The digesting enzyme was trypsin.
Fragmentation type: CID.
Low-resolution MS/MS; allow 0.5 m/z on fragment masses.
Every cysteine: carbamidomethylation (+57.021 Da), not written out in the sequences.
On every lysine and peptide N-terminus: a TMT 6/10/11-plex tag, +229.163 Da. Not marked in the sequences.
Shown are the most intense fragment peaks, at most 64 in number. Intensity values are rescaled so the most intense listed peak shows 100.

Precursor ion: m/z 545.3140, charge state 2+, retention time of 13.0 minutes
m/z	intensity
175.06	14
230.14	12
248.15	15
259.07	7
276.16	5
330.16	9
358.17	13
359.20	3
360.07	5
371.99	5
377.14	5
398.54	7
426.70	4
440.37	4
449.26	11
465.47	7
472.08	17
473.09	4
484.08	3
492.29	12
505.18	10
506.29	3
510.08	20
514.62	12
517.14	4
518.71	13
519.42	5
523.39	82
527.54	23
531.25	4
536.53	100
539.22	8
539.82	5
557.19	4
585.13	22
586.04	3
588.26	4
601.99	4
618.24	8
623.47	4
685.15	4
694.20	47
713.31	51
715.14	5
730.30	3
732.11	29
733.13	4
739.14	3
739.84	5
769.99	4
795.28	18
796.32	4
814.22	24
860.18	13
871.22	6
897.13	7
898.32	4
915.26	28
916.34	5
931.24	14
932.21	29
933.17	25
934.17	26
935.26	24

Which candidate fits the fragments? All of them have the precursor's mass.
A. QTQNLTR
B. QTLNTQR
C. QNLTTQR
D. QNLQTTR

Best fit: D
Totals of matched b and y ions: 6 for A, 5 for B, 8 for C and 12 for D.

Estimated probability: 0.99
Peak annotations:
* 175.06 = y1+
* 276.16 = y2+
* 330.16 = a1+
* 358.17 = b1+
* 359.20 = b1+ isotope
* 360.07 = y3-NH3+
* 377.14 = y3+
* 472.08 = b2+
* 473.09 = b2+ isotope
* 505.18 = y4+
* 506.29 = y4+ isotope
* 536.53 = precursor-H2O++
* 557.19 = a3+
* 585.13 = b3+
* 586.04 = b3+ isotope
* 618.24 = y5+
* 713.31 = b4+
* 715.14 = y6-NH3+
* 732.11 = y6+
* 733.13 = y6+ isotope
* 814.22 = b5+
* 915.26 = b6+
* 916.34 = b6+ isotope